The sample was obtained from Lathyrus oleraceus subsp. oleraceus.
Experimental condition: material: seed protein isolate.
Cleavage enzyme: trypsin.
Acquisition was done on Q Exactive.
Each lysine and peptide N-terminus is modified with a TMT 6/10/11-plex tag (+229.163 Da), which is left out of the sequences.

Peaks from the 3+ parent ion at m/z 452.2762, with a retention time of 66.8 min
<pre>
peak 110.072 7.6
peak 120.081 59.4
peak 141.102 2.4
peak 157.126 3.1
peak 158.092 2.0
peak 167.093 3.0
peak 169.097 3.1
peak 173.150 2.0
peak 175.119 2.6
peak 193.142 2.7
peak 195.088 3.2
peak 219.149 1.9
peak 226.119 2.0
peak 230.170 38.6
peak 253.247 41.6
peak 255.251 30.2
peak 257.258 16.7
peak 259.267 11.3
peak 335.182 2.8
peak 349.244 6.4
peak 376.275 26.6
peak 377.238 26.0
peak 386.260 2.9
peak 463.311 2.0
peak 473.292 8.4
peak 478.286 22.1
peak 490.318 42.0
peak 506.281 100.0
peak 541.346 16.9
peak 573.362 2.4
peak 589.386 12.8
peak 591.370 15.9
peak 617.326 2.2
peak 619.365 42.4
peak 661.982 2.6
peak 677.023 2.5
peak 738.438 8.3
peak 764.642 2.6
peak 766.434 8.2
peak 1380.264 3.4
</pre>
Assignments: 376.275 = y1 +K | 490.318 = y2 +N | 589.386 = y3 +V | 377.238 = b1 +F | 506.281 = b2 +E | 619.365 = b3 +L | 766.434 = b4 +F | 473.292 = y2-NH3 | 349.244 = a1 | 478.286 = a2 | 591.370 = a3 | 738.438 = a4 | 120.081 = imm F | 230.170 = whole tag
Hits:
#1 FELFVNK (firm)
Mods: only the fixed ones; Precursor error: +0.4 ppm; Share of listed intensity explained: 70%; From protein: Lysine--tRNA ligase (KIW84_014071, A0A9D5GYN3); Residues: 504-510; Observed mass: 1353.807 Da